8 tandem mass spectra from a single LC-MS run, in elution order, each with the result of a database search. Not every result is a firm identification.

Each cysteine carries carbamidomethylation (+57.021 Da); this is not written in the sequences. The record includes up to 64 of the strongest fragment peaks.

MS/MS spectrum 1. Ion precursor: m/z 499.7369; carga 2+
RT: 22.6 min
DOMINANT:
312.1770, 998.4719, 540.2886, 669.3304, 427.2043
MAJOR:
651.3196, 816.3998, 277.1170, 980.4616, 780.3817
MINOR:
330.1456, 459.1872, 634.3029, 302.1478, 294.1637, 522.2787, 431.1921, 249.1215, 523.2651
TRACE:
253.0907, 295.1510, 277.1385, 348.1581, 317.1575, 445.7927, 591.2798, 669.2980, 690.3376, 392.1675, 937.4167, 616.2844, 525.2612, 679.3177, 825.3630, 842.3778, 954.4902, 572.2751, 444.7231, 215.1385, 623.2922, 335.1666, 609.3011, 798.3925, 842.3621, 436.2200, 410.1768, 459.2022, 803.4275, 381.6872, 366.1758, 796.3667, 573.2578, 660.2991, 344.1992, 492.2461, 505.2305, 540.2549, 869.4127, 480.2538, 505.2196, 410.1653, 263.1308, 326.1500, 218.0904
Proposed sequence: no peptide assigned

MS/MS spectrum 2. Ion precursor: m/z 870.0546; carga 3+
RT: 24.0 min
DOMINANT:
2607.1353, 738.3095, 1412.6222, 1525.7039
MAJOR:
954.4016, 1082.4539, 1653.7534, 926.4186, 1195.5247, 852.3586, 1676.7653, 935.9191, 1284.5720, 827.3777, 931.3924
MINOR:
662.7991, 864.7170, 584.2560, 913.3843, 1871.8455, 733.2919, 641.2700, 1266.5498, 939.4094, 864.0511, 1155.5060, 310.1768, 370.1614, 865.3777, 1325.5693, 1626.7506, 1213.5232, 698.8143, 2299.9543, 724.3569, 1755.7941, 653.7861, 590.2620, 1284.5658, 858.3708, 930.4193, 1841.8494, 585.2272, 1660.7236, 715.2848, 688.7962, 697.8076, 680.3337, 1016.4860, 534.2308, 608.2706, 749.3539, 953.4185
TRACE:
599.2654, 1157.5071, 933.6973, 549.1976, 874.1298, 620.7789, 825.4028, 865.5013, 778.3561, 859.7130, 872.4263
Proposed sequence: EDTCARPTPGAGAQIETNPGNCYK as its M+1 isotope (fairly high)
Formula: C106H167N33O40S2 | Calculated monoisotopic mass: 2606.1489 Da
Fragment annotation: y2 +YK (310.18), y5 +GNC (641.27), y7 +NP (852.36), y8 +T (953.42), y9 +E (1082.45), y16 (1676.77), b6 (733.29), b8 +PT (931.39), b12 (1213.52), b13 +A (1284.57), b14 +Q (1412.62), b15 +I (1525.70), b17 +ET (1755.79), y11-NH3^2 (653.79), b6-H2O (715.28), b8-H2O (913.38), b10-H2O^2 (534.23), b13-H2O (1266.55), b14-H2O^2 (697.81), b18-H2O^2 (926.42), precursor-NH3^3 (864.05), precursor (2607.14)

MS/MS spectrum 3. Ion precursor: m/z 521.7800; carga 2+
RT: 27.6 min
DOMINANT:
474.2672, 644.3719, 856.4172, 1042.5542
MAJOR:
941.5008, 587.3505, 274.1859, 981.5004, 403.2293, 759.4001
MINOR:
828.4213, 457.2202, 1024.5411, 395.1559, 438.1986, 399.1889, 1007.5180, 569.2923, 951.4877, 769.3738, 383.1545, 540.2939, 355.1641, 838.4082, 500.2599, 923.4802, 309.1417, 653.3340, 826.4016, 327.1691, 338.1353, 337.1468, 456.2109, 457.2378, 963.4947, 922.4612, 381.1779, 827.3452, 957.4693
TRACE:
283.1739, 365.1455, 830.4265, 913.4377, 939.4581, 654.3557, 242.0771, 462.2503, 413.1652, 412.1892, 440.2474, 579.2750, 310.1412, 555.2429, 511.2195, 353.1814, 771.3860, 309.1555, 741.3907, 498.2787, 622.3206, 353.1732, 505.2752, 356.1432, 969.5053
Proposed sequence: TLS(-h2o)DGIAEVR (fairly high)
Formula: C44H75N13O16 | Calculated monoisotopic mass: 1041.5455 Da | Mass error: -0.0 ppm
Fragment annotation: y2 +VR (274.19), y3 +E (403.23), y4 +A (474.27), y5 +I (587.35), y6 +G (644.37), y7 +D (759.40), y8 +S(-h2o) (828.42), y9 +L (941.50), b4 (399.19), b5 +G (456.21), b6 +I (569.29), b8 +AE (769.37), y4-NH3 (457.24), y7-H2O (741.39), y9-H2O^2 (462.25), b4-H2O (381.18), b5-H2O (438.20), b7-H2O (622.32), precursor (1042.55), int(S(-h2o)DG) (242.08), int(LS(-h2o)DG) (355.16)

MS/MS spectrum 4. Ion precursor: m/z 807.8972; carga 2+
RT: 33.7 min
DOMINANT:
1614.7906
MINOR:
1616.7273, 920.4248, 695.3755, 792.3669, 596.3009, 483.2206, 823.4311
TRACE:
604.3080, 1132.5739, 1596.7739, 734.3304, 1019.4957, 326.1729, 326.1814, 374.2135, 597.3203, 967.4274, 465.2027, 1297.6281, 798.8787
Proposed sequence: PGAGAELVQGMTEAGAR (fairly high)
Formula: C66H111N21O24S | Calculated monoisotopic mass: 1613.7832 Da | Mass error: -2.0 ppm
Fragment annotation: y4 (374.21), y6 +TE (604.31), y8 +GM (792.37), y9 +Q (920.42), y10 +V (1019.50), y11 +L (1132.57), b6 (483.22), b7 +L (596.30), b8 +V (695.38), b9 +Q (823.43), b6-H2O (465.20), precursor (1614.79)

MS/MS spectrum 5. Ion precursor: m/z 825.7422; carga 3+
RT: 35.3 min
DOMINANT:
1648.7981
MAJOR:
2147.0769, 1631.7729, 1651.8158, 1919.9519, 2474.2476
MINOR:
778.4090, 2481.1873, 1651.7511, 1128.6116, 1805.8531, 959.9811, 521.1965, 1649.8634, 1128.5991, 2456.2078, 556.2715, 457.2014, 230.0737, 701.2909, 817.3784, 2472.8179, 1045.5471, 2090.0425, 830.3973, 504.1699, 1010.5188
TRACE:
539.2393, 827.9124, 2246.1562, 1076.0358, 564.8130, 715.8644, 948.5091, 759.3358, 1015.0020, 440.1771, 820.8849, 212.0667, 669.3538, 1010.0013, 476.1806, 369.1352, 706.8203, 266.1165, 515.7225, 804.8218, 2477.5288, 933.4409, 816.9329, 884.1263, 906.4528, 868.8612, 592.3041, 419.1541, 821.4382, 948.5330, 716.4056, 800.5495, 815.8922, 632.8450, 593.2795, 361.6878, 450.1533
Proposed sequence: DNVGAVIFGQDQ(deam)EIKEGDEVRR (low); or DNVGAVIFGQ(deam)DQEIKEGDEVRR (very low)
The peaks do not settle the modification site.
Fragment annotation, taking the likeliest candidate: y14^2 (830.40), y16 +IF (1919.95), y17^2 +V (1010.00), y18 +A (2090.04), y18^2 (1045.55), y19 +G (2147.08), y20 +V (2246.16), b2 +DN (230.07), b5 +VGA (457.20), b6 +V (556.27), b7 +I (669.35), b2-H2O (212.07), b4-NH3 (369.14), b5-NH3 (440.18), b6-NH3 (539.24)

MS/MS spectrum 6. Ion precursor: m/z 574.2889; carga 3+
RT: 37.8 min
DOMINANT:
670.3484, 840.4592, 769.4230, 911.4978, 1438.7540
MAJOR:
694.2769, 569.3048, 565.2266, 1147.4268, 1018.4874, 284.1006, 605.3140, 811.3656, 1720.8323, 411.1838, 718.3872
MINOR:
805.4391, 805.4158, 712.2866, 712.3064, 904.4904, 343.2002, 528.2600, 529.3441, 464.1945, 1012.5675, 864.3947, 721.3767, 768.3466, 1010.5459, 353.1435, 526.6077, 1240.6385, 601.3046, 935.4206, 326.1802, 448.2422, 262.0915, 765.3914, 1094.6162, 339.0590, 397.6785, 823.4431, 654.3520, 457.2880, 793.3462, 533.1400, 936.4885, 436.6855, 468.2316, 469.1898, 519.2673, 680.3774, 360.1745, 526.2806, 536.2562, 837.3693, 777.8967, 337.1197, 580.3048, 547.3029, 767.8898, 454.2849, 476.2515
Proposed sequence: unidentified

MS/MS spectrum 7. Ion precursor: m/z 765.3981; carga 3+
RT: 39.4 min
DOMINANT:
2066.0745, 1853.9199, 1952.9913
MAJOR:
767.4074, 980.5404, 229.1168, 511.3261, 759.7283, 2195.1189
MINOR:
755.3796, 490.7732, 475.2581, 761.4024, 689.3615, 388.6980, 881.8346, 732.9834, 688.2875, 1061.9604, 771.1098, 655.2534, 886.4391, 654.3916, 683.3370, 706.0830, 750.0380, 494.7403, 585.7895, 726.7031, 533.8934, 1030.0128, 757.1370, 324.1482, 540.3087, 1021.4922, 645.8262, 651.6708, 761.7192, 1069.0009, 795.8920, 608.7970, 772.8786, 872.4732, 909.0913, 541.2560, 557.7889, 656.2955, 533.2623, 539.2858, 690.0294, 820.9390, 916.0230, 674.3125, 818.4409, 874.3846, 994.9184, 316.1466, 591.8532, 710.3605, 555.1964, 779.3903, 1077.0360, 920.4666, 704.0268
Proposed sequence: VEIVSMNHGFTVDT(-h2o)ASLPAPVK (very low); or VEIVSMNHGFTVDTAS(-h2o)LPAPVK (very low); or VEIVSMNHGFTVD(-h2o)TASLPAPVK (very low)
The peaks do not settle the modification site.
Fragment annotation, taking the likeliest candidate: y5 (511.33), y10 (980.54), y10^2 (490.77), y11^2 +V (540.31), y15^2 (761.40), y18 +SMN (1853.92), y19 +V (1952.99), y19^3 (651.67), y20 +I (2066.07), y20^3 (689.36), y21 +E (2195.12), b2 +VE (229.12), b7-H2O (755.38), precursor-NH3^3 (759.73)

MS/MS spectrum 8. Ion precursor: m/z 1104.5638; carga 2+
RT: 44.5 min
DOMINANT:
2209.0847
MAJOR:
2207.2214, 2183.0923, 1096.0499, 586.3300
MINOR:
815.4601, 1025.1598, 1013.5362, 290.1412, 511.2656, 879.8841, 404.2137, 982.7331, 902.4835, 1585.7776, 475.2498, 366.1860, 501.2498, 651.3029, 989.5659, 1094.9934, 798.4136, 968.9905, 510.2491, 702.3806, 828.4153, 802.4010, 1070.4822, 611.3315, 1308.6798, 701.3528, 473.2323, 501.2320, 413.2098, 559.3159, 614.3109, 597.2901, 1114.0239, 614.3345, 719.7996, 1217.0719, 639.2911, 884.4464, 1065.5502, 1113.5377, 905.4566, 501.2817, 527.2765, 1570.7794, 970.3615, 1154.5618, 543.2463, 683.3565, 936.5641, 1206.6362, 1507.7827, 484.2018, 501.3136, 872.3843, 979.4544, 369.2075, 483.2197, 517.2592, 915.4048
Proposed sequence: NASN(deam)LISTVTNNYINIAEQK (medium); or N(deam)ASNLISTVTNNYINIAEQK (very low)
The peaks do not settle the modification site.
Fragment annotation, taking the likeliest candidate: y3 +EQK (404.21), y4 +A (475.25), y6 +NI (702.38), y7 +I (815.46), y13 (1507.78), b5 (501.23), b6 +I (614.31), b7 +S (701.35), b8 +T (802.40), y16-NH3^2 (902.48), b5-H2O (483.22), b5-NH3 (484.20), b6-NH3 (597.29), b9-NH3 (884.45), precursor-NH3^2 (1096.05)

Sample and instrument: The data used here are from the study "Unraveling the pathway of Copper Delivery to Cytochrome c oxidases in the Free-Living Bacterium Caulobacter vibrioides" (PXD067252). This sample is of Caulobacter vibrioides NA1000 origin. Proteins were cut into peptides with trypsin. The measurements were made on timsTOF Pro.